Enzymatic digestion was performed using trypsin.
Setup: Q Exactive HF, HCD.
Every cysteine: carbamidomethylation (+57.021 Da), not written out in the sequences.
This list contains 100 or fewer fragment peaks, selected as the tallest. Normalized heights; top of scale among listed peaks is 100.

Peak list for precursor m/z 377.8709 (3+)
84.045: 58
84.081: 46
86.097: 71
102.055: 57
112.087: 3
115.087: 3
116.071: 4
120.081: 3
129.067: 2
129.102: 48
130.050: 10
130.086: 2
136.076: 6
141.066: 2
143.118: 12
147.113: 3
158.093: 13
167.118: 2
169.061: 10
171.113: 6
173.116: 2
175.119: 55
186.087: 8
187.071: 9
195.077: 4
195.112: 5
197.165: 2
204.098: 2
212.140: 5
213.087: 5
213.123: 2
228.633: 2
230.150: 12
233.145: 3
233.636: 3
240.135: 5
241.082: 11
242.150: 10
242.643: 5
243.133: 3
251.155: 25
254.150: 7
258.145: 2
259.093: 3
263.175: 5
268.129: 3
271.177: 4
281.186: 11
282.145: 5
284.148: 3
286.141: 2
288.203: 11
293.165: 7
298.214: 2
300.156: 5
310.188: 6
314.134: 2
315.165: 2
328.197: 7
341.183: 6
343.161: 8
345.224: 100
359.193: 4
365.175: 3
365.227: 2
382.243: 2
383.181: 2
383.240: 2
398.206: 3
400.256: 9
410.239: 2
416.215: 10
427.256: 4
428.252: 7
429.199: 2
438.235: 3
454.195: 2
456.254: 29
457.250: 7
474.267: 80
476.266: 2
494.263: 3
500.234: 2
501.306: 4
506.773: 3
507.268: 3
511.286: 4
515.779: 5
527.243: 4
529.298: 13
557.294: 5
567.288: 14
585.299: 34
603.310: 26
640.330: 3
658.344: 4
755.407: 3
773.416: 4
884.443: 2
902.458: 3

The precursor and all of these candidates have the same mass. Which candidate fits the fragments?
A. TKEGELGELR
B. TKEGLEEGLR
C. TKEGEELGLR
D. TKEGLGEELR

B
Matched ions (b and y): 10 for A, 14 for B, 10 for C and 10 for D.

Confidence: very high
Fragment ions: 175.12 y(1) +R, 288.20 y(2) +L, 345.22 y(3) +G, 173.12 y(3)++, 474.27 y(4) +E, 603.31 y(5) +E, 773.42 y(7) +GL, 902.46 y(8) +E, 515.78 y(9)++ +K, 230.15 b(2) +TK, 359.19 b(3) +E, 416.22 b(4) +G, 529.30 b(5) +L, 658.34 b(6) +E, 158.09 y(1)-NH3, 271.18 y(2)-NH3, 328.20 y(3)-NH3, 456.25 y(4)-H2O, 228.63 y(4)-H2O++, 585.30 y(5)-H2O, 755.41 y(7)-H2O, 884.44 y(8)-H2O, 506.77 y(9)-H2O++, 507.27 y(9)-NH3++, 212.14 b(2)-H2O, 213.12 b(2)-NH3, 341.18 b(3)-H2O, 398.21 b(4)-H2O, 511.29 b(5)-H2O, 640.33 b(6)-H2O, 501.31 a(5), 143.12 int GL-CO, 169.06 int EG-H2O, 171.11 int GL, 187.07 int EG, 240.14 int KE-H2O, 241.08 int EE-H2O, 243.13 int LE, 258.15 int KE, 259.09 int EE, 282.15 int EGL-H2O, 300.16 int EGL, 315.17 int KEG, 428.25 int KEGL, 429.20 int EGLE, 84.05 Imm-E-H2O, 84.08 Imm-K-NH3, 86.10 Imm-L/I, 102.06 Imm-E, 112.09 Imm-R-NH3